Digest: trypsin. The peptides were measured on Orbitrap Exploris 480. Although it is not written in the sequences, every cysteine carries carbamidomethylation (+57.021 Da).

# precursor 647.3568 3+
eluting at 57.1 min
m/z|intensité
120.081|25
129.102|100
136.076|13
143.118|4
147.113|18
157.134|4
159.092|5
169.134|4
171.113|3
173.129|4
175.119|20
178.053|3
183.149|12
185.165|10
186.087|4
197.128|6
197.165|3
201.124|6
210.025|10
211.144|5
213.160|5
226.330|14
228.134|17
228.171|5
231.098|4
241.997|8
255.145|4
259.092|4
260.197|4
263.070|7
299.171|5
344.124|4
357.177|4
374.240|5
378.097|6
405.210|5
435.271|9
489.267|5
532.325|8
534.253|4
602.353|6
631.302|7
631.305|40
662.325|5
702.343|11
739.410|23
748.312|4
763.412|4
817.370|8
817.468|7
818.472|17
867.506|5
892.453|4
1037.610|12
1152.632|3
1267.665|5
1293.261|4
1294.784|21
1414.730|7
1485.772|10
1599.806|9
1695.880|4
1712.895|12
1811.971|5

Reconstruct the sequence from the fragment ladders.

The precursor ion (m/z 647.3568, charge 3+) has a neutral mass of 1939.049 Da.

The y series is read from the C-terminus and starts from water plus a proton (19.018):
y1 147.113: +128.095 = K
y2 260.197: +113.084 = L/I
y3 374.240: +114.043 = N
y4 489.267: +115.027 = D
y5 602.353: +113.086 = L/I
y6 739.410: +137.057 = H
y7 867.506: +128.096 = K
y9 1037.610: +170.104 = a gap (could be A + V, or G + L/I, in either order)
y10 1152.632: +115.022 = D
y11 1267.665: +115.033 = D
y12 1414.730: +147.065 = F
y13 1485.772: +71.042 = A
y14 1599.806: +114.034 = N
y15 1712.895: +113.089 = L/I
y16 1811.971: +99.076 = V
Final y -> MH+: 128.08 = K

Combined: KVLNAFDD[170.104]KHLDNLK. These steps give only the mass of each gap. L stands for leucine or isoleucine, which have the same mass.

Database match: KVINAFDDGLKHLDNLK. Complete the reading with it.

GL weighs 170.106, for the gap of 170.104.
Its calculated mass is 1939.053 Da, and the precursor gives 1939.049.

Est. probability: 0.99
Annotation: 147.11: y1, 260.20: y2, 374.24: y3, 489.27: y4, 602.35: y5, 739.41: y6, 867.51: y7, 1037.61: y9, 1152.63: y10, 1267.67: y11, 1414.73: y12, 1485.77: y13, 1599.81: y14, 1712.90: y15, 1811.97: y16, 228.17: b2, 129.10: y1-H2O, 1695.88: y15-NH3, 211.14: b2-NH3, 299.17: internal-INA, 120.08: F immonium